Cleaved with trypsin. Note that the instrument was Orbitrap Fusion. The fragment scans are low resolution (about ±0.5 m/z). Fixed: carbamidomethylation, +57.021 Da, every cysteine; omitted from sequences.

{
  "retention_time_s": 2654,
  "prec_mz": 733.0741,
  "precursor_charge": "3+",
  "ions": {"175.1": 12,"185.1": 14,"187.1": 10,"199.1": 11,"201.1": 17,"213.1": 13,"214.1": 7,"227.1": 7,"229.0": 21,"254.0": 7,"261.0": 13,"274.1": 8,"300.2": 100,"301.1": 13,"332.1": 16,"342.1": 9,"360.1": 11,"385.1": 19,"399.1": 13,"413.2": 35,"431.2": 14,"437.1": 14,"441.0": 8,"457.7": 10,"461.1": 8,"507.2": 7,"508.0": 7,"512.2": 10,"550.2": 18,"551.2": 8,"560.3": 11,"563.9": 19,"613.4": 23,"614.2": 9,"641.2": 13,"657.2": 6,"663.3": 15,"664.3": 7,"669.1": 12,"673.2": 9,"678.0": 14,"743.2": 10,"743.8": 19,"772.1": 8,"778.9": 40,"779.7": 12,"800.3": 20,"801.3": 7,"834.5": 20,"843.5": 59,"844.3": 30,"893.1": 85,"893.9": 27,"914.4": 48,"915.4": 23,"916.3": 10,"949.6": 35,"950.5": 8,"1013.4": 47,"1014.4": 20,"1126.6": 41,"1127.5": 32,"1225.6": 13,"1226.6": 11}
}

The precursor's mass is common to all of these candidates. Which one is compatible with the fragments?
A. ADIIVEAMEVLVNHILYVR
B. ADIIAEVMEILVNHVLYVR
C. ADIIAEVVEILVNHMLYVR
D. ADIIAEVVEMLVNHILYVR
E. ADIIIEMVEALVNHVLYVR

Answer: A
b and y ion matches: 26 for A, 14 for B, 11 for C, 20 for D and 12 for E.

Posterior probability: 99%
Annotated peaks: b3 at 300.2 | y15++ at 893.1 | y14++ at 843.5 | y7 at 914.4 | y8 at 1013.4 | y9 at 1126.6 | y13++ at 778.9 | b4 at 413.2 | y16++ at 949.6 | y9 M+1 at 1127.5 | y7 M+1 at 915.4 | y10++ at 613.4 | y6 at 800.3 | y8 M+1 at 1014.4 | y14-H2O++ at 834.5 | y9++ at 563.9 | y12++ at 743.8 | a4 at 385.1 | y4 at 550.2 | y5++ at 332.1 | y5 at 663.3 | y3 at 437.1 | y11++ at 678.0 | b6 at 641.2 | y10 at 1225.6 | y1 at 175.1 | y10 M+1 at 1226.6 | b2 at 187.1 | y7++ at 457.7 | b5 at 512.2 | y2 at 274.1 | y4 M+1 at 551.2 | y5 M+1 at 664.3 | y6 M+1 at 801.3 | y8++ at 507.2